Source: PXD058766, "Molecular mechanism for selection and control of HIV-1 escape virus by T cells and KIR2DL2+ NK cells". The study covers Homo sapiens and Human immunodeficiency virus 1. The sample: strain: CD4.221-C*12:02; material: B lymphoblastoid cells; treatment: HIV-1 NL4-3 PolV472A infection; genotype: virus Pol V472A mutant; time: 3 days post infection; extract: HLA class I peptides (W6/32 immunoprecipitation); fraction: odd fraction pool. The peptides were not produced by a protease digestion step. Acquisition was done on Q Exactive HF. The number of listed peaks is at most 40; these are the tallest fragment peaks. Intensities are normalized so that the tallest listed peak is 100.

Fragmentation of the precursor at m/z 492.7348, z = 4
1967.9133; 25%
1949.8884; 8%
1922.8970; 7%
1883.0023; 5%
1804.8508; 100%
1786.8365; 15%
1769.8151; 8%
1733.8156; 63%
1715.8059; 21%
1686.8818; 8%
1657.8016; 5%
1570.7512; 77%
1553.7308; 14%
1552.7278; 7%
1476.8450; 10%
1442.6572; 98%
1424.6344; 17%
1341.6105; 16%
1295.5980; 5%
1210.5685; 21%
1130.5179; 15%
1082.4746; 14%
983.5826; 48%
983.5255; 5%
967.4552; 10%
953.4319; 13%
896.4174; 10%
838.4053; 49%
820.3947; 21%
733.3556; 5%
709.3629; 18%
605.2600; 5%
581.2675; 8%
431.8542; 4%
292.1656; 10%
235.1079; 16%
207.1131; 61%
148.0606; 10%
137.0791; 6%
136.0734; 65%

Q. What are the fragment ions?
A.
1804.8508: y_14
1442.6572: y_11
1570.7512: y_12
136.0734: imm Y
1733.8156: y_13
207.1131: a_2
838.4053: y_6
1967.9133: precursor
1715.8059: y_13-H2O
820.3947: y_6-H2O
1210.5685: y_9
709.3629: y_5
1424.6344: y_11-H2O
1341.6105: y_10
235.1079: b_2
1786.8365: y_14-H2O
1130.5179: b_9
1082.4746: y_8
1553.7308: y_12-NH3
953.4319: y_7
292.1656: int YK
148.0606: y_1
581.2675: y_4

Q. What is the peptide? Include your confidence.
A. YAYKTMKEDEKRYNE
Chance of being right: 0.99

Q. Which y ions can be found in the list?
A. y1, y4, y5, y6, y7, y8, y9, y10, y11, y12, y13 and y14.

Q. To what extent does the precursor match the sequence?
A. Computed m/z 492.7346, giving +0.3 ppm error.